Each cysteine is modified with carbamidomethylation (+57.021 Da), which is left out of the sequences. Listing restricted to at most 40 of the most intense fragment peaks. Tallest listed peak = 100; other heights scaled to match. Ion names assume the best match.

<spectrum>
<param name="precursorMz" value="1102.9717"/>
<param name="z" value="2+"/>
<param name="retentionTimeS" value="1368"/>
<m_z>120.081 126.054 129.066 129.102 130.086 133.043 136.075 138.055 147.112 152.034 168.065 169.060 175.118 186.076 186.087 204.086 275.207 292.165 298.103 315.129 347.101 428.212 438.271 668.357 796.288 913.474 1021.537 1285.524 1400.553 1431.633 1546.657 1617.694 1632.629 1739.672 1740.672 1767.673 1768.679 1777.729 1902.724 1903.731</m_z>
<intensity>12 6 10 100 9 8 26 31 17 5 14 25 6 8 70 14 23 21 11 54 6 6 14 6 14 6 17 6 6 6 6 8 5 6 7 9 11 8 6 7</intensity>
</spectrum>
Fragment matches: y1-H2O (129.102), b2 (186.087), b3 (315.129), immonium Y (136.075), b2-NH3 (169.060), y2 (275.207), int. YK (292.165), y1 (147.112), y3 (438.271), immonium F (120.081), b15 M+1 (1768.679), b3-NH3 (298.103), b15 (1767.673), y1-NH3 (130.086), y14 (1777.729), y13 (1617.694), immonium C(cam) (133.043), a15 M+1 (1740.672), b4 (428.212), y5 (668.357), a15 (1739.672), y11 (1431.633), int. CAD (347.101), y12 (1546.657)
Sequence: GQELCADYSENTFTEYKK plus a sodium ion in place of a proton (+21.982 Da), site not determined, 90%
Neutral mass: 2203.929 Da

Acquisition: Organism of origin: Equus caballus. The sample: material: synovial fluid; extract: ProteoMiner depleted. Digestion was done with trypsin. Run on Q Exactive.